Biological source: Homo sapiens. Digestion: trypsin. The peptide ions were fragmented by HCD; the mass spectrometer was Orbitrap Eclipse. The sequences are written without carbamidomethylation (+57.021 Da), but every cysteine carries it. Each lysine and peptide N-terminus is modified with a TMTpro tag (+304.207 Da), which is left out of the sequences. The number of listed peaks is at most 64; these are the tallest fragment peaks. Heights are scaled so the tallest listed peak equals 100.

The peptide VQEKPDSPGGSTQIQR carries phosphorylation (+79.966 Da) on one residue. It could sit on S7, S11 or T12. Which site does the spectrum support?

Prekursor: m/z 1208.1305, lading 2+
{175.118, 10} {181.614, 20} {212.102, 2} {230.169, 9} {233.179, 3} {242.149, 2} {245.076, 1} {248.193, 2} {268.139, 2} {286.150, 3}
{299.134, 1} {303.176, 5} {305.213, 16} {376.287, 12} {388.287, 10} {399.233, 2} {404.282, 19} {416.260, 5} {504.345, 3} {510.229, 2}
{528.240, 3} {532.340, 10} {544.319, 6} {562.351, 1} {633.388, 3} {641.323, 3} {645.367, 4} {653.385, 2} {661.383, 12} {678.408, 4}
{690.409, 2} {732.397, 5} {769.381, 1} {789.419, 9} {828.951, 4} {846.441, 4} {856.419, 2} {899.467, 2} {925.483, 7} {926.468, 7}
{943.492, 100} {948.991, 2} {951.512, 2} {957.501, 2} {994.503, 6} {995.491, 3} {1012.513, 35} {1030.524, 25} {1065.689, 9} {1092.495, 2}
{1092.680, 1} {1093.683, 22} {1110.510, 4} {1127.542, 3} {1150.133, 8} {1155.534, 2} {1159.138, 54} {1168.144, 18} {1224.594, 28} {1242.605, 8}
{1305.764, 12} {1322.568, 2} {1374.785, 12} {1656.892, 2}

The modification is placed on S7, which gives VQEKPDS(ph)PGGSTQIQR. Checked against y6 at 732.397, y7 at 789.419 and y9 at 943.492: S7 fits, no fit for S11. The ion evidence from y6 at 732.397, y7 at 789.419 and y9 at 943.492 matches a modified S7 and not a modification on T12.

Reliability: high, 99%
Annotated peaks: 943.492: y9 | 1159.138: precursor-H3PO4++ | 1012.513: y10-H3PO4 | 1224.594: y12-H3PO4 | 1093.683: b4 | 404.282: b1 | 305.213: tag ion | 376.287: a1 | 661.383: b3 | 1305.764: b6 | 1374.785: b7-H3PO4 | 532.340: b2 | 175.118: y1 | 1065.689: a4 | 789.419: y7 | 925.483: y9-H2O | 926.468: y9-NH3 | 544.319: y4 | 303.176: y2 | 732.397: y6 | 416.260: y3 | 846.441: y8 | 828.951: y13-H3PO4++ | 645.367: y5 | 286.150: y2-NH3 | 528.240: internal-PGGSTQ | 1127.542: y11-H3PO4 | 633.388: a3 | 504.345: a2 | 957.501: y15-H3PO4++ | 951.512: b13-H3PO4++ | 1656.892: y13-H3PO4 | 690.409: internal-QEK | 399.233: y3-NH3 | 1322.568: y12 | 212.102: internal-PGG | 242.149: internal-QI | 299.134: internal-PGGS | 562.351: internal-EK